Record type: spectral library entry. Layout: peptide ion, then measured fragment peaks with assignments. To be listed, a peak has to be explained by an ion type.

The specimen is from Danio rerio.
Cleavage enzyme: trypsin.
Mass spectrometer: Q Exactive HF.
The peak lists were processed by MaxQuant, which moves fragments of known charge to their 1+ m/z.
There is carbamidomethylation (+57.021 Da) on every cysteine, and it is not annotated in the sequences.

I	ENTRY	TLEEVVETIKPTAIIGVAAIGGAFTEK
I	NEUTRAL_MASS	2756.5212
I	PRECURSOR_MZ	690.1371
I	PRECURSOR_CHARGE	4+
215.140 : 12.7 b2
228.134 : 3.0 internal GVA
259.092 : 3.6 internal EE
270.146 : 3.6 internal PTA
344.184 : 3.2 b3
358.163 : 3.8 internal EEV
377.203 : 10.9 y3
411.724 : 3.3 y8 2+
473.228 : 4.2 b4
524.274 : 5.2 y4
572.295 : 8.9 b5
652.332 : 25.4 y6
671.363 : 5.3 b6
697.382 : 2.9 b13-H2O 2+
709.352 : 100.0 y7
762.928 : 6.4 b14 2+
800.406 : 8.8 b7
822.437 : 40.7 y8
893.476 : 31.3 y9
964.507 : 22.5 y10
996.531 : 15.7 b9-H2O
1014.544 : 6.5 b9
1120.602 : 3.4 y12
1411.772 : 14.5 b13
1524.853 : 5.2 b14
1694.961 : 7.4 b16
Match confidence: near certain